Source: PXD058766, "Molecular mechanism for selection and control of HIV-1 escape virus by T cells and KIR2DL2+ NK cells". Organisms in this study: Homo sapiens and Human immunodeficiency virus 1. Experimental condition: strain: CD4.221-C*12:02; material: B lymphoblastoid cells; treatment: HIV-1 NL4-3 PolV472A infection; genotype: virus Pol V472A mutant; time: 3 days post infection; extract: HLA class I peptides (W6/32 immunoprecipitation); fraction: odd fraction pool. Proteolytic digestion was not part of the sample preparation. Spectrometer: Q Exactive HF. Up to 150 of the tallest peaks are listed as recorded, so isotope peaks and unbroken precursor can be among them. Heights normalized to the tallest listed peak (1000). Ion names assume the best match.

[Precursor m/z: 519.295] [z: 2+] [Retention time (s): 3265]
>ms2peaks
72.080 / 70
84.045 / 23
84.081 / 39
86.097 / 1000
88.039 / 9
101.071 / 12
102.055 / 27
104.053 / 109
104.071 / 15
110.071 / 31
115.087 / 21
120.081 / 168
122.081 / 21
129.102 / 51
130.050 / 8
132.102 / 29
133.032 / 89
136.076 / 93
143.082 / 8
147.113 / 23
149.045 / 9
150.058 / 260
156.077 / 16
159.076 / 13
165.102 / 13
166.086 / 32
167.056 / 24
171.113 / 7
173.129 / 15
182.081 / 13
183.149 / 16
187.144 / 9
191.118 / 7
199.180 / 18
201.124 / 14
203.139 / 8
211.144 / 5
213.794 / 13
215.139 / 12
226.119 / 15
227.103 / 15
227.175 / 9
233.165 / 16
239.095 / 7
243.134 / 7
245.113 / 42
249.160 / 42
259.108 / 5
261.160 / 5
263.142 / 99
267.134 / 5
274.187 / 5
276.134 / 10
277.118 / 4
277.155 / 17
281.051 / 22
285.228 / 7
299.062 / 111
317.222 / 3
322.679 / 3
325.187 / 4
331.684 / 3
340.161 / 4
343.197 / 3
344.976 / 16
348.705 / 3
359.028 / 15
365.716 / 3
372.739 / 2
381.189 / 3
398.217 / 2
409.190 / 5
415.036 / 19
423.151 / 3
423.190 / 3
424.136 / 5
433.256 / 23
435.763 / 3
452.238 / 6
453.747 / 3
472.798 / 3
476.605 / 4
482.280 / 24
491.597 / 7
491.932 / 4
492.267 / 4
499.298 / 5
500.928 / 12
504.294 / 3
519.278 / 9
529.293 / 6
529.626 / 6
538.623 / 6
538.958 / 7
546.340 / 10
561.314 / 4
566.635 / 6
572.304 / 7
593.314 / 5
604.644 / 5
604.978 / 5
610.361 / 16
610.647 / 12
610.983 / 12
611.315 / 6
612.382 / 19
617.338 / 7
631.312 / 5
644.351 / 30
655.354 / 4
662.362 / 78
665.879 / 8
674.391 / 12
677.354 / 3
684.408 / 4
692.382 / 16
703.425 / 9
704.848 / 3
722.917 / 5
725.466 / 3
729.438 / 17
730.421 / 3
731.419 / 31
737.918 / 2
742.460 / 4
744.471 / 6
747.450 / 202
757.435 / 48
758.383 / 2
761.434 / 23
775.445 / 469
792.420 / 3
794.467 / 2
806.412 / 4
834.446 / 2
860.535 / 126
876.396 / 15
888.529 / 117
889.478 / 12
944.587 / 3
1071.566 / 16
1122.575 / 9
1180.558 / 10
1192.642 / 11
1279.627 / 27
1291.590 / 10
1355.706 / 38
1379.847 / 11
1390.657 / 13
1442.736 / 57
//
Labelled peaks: 86.10 Imm-L/I; 104.05 Imm-M; 136.08 Imm-Y; 150.06 y1+; 159.08 internal GT; 187.14 internal TL-CO; 199.18 internal LI-CO; 215.14 internal TL; 227.18 internal LI; 249.16 a2+; 263.14 y2+; 277.16 b2+; 322.68 b6-H2O++; 331.68 b6++; 343.20 internal AGTL; 433.26 b3+; 435.76 b8-H2O++; 504.29 b4+; 561.31 b5+; 644.35 b6-H2O+; 662.36 b6+; 747.45 a7+; 757.44 b7-H2O+; 761.43 y7+; 775.45 b7+; 860.54 a8+; 888.53 b8+
Likeliest peptide: YIRAGTLIM (confidence 0.99)
Chemical formula: C47H80N12O12S
Monoisotopic mass: 1036.5739 Da
Explained intensity: 61%
Protein: Ceramide synthase 2 (CERS2, Q96G23)
Residues: 228-236
Species: Homo sapiens
Neutral mass: 1036.575 Da